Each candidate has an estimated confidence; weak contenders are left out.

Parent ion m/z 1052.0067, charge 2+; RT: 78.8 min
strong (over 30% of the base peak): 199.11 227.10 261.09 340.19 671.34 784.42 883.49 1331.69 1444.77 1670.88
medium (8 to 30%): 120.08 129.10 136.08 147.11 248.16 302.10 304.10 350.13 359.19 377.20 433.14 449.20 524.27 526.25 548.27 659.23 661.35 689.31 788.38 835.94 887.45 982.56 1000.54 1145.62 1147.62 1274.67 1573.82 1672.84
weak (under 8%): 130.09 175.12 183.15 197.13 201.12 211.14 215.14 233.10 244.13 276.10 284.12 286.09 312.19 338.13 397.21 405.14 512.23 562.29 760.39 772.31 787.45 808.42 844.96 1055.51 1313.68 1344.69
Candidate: GDMEPEIGEYVVIFFE(+14.02)SK
Conf.: very low
Competing matches: none close
Measured neutral mass: 2101.999 Da
Interpreted peaks:
120.08,immonium F
129.10,y_1-H2O
130.09,y_1-NH3
136.08,immonium Y
147.11,y_1
199.11,internal EP-CO
227.10,internal EP
233.10,internal ME-CO
261.09,internal ME
276.10,a_3
286.09,b_3-H2O
304.10,b_3
340.19,internal PEI
350.13,internal GEY
359.19,y_3-H2O
377.20,y_3
397.21,internal PEIG
405.14,a_4
433.14,b_4
449.20,internal GEYV
524.27,y_4
526.25,internal PEIGE
671.34,y_5
689.31,internal PEIGEY
784.42,y_6
835.94,y_14(2+)
883.49,y_7
982.56,y_8
1145.62,y_9
1274.67,y_10
1313.68,y_11-H2O
1331.69,y_11
1444.77,y_12
1573.82,y_13
1670.88,y_14

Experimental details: Experimental condition: organism: Metallosphaera javensis; material: whole cells; treatment: none (host monoculture). Digestion of the proteins employed trypsin. Instrument: Orbitrap Exploris 480 (fragmentation by HCD).